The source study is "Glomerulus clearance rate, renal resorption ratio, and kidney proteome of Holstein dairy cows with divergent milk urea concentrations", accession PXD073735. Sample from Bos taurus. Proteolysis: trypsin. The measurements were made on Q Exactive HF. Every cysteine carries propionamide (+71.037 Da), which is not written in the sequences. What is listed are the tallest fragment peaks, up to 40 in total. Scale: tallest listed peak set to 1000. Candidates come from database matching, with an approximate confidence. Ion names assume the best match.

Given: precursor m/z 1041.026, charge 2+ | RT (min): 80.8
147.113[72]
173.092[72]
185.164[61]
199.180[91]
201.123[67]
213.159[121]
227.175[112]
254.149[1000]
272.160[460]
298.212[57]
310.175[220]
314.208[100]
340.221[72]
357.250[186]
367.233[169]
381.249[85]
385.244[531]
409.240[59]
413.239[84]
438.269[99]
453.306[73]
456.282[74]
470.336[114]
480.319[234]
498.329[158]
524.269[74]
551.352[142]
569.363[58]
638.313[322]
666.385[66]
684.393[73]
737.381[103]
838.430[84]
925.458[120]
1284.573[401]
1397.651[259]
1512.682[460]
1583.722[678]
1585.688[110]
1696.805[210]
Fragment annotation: {"y1 +K": 147.113, "y2 +Y": 310.175, "y3 +V": 409.240, "y4 +D": 524.269, "y5 +N": 638.313, "y6 +V": 737.381, "y7 +T": 838.430, "y8 +S": 925.458, "y11 +N[Ammonia-loss]DF": 1284.573, "y12 +I": 1397.651, "y13 +D": 1512.682, "y14 +A": 1583.722, "y15 +L": 1696.805, "b2 +AT": 173.092, "b3 +V": 272.160, "b4 +L": 385.244, "b5 +L": 498.329, "b6 +A": 569.363, "b7 +D": 684.393, "b3-H2O": 254.149, "b4-H2O": 367.233, "b5-H2O": 480.319, "b6-H2O": 551.352, "b7-H2O": 666.385, "a4": 357.250, "a5": 470.336, "internal VL-CO": 185.164, "internal LL-CO": 199.180, "internal TV": 201.123, "internal VL": 213.159, "internal LL": 227.175, "internal LLA": 298.212, "internal TVL": 314.208, "internal LLAD": 413.239}
Ranking:
1. ATVLLADIN[Ammonia-loss]DFSTVNDVYK (moderate, 70%)
2. anything else (very low, 30%)